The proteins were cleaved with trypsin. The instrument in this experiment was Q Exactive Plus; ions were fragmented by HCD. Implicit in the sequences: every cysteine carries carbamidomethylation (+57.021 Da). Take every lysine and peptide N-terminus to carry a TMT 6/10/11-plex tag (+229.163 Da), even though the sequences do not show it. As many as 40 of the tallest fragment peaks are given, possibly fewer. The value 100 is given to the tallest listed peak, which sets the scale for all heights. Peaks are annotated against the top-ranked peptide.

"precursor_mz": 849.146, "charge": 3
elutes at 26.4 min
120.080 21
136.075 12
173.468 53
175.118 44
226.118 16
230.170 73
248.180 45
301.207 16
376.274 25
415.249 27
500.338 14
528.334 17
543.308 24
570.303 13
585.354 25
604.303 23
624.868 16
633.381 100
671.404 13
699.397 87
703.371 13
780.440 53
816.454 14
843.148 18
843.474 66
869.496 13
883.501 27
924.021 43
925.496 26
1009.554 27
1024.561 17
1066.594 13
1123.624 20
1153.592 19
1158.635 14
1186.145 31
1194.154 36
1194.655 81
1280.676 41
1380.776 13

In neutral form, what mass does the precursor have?
(m/z − 1.00728) × 3 = 2544.416 Da.

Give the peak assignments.
175.118	y1+
570.303	y4+
780.440	y6+
633.381	y8++
1380.776	y9+
924.021	y13++
1009.554	y15++
301.207	b1+
415.249	b2+
528.334	b3+
585.354	b4+
699.397	b5+
1280.676	b10+
883.501	b12++
624.868	y8-NH3++
500.338	a3+
671.404	a5+
843.148	prec-H2O+++
843.474	prec-NH3+++
226.118	int(PQ)
120.080	imm(F)
230.170	intact tag

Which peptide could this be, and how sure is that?
ANIGNPQQLDQKPITFFR [99%]